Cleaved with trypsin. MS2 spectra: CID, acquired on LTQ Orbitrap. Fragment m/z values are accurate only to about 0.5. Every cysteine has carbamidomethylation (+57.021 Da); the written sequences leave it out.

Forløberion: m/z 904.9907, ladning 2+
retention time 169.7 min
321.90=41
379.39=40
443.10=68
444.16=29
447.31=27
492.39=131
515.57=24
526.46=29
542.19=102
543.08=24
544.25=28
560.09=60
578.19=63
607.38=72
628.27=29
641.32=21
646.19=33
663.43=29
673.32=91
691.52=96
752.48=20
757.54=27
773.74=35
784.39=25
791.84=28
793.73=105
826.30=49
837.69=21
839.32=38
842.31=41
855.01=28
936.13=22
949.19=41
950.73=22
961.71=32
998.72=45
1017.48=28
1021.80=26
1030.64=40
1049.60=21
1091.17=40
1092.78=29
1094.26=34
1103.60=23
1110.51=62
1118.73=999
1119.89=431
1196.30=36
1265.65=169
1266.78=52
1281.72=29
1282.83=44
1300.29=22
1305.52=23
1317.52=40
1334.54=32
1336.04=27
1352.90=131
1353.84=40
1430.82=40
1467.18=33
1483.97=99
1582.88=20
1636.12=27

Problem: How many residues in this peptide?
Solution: The peptide is 16 residues long.

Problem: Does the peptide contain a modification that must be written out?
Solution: Negative.

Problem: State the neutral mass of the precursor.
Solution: By the relation M = (m/z − 1.00728) × 2, M is 1807.967 Da.

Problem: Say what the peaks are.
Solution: 379.39 y3; 492.39 y4; 526.46 b5-H2O; 544.25 b5; 560.09 y10^2+; 607.38 y5; 663.43 a6; 673.32 b6-H2O; 691.52 b6; 793.73 y7; 998.72 b9-H2O; 1021.80 y9; 1103.60 b10; 1118.73 y10; 1119.89 y10 13C; 1265.65 y11; 1266.78 y11 13C; 1352.90 y12; 1353.84 y12 13C; 1430.82 b13; 1483.97 y13; 1582.88 y14

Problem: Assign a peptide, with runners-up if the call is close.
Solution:
- IIVMSFPLDSVDIGFR (high, 99%)

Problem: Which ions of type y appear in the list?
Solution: y3, y4, y5, y7, y9, y10, y11, y12, y13 and y14.

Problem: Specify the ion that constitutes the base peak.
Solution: At m/z 1118.73 the ion is y10, which denotes the last 10 residues (PLDSVDIGFR), charge 1+.